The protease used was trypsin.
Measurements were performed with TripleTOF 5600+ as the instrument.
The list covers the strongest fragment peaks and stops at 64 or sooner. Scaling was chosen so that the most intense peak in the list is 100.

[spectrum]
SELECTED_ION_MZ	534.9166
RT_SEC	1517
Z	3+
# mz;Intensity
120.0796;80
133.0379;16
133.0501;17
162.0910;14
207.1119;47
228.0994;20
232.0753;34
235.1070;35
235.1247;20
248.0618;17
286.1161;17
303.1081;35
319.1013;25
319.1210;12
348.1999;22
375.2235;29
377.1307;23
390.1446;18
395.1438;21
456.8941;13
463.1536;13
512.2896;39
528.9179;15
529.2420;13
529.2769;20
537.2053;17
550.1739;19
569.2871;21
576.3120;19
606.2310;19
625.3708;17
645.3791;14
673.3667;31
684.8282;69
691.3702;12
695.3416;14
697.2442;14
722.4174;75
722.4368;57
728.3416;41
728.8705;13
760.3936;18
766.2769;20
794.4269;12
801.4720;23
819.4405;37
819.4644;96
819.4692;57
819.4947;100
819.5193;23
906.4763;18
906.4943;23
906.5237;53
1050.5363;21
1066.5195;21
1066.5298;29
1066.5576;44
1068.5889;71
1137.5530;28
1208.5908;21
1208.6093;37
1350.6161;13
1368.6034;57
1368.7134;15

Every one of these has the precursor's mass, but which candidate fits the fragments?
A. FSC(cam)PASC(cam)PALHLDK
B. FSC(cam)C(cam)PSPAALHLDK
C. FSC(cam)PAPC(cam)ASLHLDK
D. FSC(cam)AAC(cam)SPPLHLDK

Choice D (FSC(cam)AAC(cam)SPPLHLDK). Matched b and y ions stand at 8 for A, 8 for B, 8 for C and 16 for D.

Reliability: 99%
What each peak is:
  120.0796 Imm-F
  722.4174 y6
  684.8282 y12²⁺
  819.4692 y7
  207.1119 a2
  728.3416 y13²⁺
  512.2896 y4
  1208.6093 y11
  235.1070 b2
  232.0753 internal-C(cam)A
  673.3667 internal-PPLHLD
  375.2235 y3
  1066.5298 y9
  1137.5530 y10
  377.1307 b3-H2O
  906.4943 y8
  801.4720 y7-H2O
  348.1999 internal-PLH
  569.2871 y10²⁺
  395.1438 b3
  766.2769 b7-H2O
  576.3120 internal-PLHLD
  390.1446 internal-SC(cam)AA
  625.3708 y5
  537.2053 b5
  528.9179 precursor-H2O³⁺
  697.2442 b6
  529.2420 precursor-NH3³⁺
  1350.6161 y12-H2O